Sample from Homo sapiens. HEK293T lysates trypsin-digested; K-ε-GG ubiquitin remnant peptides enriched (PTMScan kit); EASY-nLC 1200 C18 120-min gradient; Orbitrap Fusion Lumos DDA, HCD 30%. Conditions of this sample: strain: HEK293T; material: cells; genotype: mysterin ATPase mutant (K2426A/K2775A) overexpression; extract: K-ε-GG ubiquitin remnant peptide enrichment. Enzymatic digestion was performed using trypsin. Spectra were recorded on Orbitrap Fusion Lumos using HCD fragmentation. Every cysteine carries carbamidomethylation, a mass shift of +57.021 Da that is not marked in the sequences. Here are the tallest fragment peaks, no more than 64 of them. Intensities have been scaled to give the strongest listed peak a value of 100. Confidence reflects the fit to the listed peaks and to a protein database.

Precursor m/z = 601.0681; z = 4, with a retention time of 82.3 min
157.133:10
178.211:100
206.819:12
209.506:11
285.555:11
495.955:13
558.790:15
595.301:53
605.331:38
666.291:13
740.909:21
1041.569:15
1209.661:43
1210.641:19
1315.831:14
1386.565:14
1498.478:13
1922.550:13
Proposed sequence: YAICSALAASALPALVMSK[+114.0429]GHR
Match probability: 0.60
Other possibilities: none
Peak labels:
* 1209.66 = y10
* 605.33 = y10(2+)
* 740.91 = y13(2+)
* 1041.57 = y8
* 666.29 = b6